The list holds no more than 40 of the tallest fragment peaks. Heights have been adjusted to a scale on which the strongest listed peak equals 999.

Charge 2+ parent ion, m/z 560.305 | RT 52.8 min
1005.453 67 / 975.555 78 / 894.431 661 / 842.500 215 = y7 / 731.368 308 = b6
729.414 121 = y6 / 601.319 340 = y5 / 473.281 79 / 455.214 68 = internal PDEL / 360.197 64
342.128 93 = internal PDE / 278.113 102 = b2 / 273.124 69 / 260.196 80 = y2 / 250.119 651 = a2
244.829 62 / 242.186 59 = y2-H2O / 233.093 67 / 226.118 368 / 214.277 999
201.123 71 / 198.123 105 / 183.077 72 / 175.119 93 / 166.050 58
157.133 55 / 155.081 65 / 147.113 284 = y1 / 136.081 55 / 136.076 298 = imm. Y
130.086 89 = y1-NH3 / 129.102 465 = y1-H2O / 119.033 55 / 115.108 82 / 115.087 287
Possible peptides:
1. NYLKPDELK: 0.99
Modifications: none; Molecular formula: C51H82N12O16; Calculated mass: 1118.5972 Da; Explained intensity: 47%; Cleavages seen: 6 of 8; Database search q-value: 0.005; Protein: DNA topoisomerase 1 (topA, B9L7D9); Observed mass: 1118.595 Da; Order taken from the database: N1-Y2, P5-D6

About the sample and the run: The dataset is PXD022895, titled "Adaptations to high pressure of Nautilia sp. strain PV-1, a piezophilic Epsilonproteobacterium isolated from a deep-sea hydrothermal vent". In terms of species, the sample is from Nautilia sp. PV-1. Sample details: strain: PV-1; material: cells; genome: NZ_CP026530. The protease used was trypsin. Data were collected on Q Exactive HF.